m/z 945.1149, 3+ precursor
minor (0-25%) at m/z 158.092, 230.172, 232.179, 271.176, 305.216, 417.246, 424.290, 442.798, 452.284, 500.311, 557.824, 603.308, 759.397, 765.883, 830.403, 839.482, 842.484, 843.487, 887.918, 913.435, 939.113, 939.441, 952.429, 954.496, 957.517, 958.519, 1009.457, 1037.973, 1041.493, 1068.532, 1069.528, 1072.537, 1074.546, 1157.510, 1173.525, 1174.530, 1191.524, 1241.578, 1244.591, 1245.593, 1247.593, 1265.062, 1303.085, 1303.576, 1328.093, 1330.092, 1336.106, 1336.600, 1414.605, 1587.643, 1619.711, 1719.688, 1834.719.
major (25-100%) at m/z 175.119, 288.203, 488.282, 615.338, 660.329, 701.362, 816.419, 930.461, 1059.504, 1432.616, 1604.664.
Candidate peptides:
1) (+304.21)-FK(+304.21)DDDGDEEDENGVGDAELR (99%)
Mods: a TMTpro tag on the N-terminus and a TMTpro tag on K2
Chemical formula: C105[13C]14H183N27[15N]4O48
Calculated mass: 2832.3183 Da
Precursor mass error: +1.6 ppm
Intensity explained: 83%
Bonds covered: 18 of 19
Residues whose order the peaks leave open: G6-D7
Peaks accounted for:
  175.119 y1
  288.203 y2
  417.246 y3
  488.282 y4
  603.308 y5
  660.329 y6
  759.397 y7
  816.419 y8
  930.461 y9
  1059.504 y10
  1174.530 y11
  1303.576 y12
  1432.616 y13
  1604.664 y15
  1719.688 y16
  1834.719 y17
  1191.524 y19(2+)
  452.284 b1
  442.798 b2(2+)
  500.311 b3(2+)
  557.824 b4(2+)
  615.338 b5(2+)
  701.362 b7(2+)
  765.883 b8(2+)
  830.403 b9(2+)
  887.918 b10(2+)
  952.429 b11(2+)
  1009.457 b12(2+)
  1037.973 b13(2+)
  1173.525 b16(2+)
  158.092 y1-NH3
  271.176 y2-NH3
  913.435 y9-NH3
  1041.493 y10-H2O
  1157.510 y11-NH3
  1414.605 y13-H2O
  1587.643 y15-NH3
  1265.062 b18-NH3(2+)
  424.290 a1
  939.113 parent-H2O(3+)
  939.441 parent-NH3(3+)
  305.216 cleaved tag

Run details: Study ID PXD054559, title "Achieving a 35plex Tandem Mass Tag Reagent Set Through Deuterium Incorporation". Sample origin: Homo sapiens. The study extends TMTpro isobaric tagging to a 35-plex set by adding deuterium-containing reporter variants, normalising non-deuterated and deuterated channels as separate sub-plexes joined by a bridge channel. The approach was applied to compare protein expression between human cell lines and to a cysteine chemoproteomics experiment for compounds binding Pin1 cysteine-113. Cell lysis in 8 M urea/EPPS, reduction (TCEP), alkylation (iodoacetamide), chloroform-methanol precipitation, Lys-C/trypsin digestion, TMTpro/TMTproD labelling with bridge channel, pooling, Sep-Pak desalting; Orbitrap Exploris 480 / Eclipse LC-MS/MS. Recorded for this sample: material: cells. Cleaved with trypsin. Dissociation method: HCD.